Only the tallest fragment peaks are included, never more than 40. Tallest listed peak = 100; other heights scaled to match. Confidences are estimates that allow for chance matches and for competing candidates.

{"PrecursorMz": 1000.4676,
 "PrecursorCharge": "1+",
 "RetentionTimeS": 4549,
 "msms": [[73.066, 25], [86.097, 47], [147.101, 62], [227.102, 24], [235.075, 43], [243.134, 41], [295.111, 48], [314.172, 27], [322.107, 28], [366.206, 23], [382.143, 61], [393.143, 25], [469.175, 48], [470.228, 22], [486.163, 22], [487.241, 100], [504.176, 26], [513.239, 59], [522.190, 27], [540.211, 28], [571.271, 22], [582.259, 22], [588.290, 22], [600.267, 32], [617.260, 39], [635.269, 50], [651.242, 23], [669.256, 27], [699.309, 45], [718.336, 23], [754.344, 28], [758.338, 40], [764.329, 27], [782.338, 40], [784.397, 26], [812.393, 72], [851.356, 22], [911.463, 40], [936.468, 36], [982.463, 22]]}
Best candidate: IEASSM(+15.99)FSL - 99%
Mods: oxidation on M6; Calculated mass: 999.4583 Da; Precursor error: +2.0 ppm; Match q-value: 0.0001; Protein's organism: Homo sapiens; Measured neutral mass: 999.460 Da; Residues whose order the peaks leave open: I1-E2, S8-L9
Fragment annotation:
mz,ion
366.206,y3
513.239,y4
600.267,y5
758.338,y7
243.134,b2
314.172,b3
635.269,b6
782.338,b7
582.259,y5-H2O
470.228,b5-H2O
571.271,b6-CH4SO
617.260,b6-H2O
718.336,b7-CH4SO
764.329,b7-H2O
851.356,b8-H2O
754.344,a7
936.468,p-CH4SO
982.463,p-H2O
322.107,internal SSM(+15.99)
382.143,internal SM(+15.99)F
393.143,internal ASSM(+15.99)
469.175,internal SSM(+15.99)F
86.097,L/I immonium

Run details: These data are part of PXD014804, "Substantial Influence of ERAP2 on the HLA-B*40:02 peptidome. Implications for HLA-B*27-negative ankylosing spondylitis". The sample derives from Homo sapiens. The sample: strain: HMy2.C1R transfected with HLA-B*40:02; material: B lymphoblastoid cells; extract: HLA class I-bound peptides (W6/32 immunoaffinity, acid elution). The experiment did not involve protease digestion of the sample. The mass spectrometer used was Q Exactive, with HCD as the fragmentation method.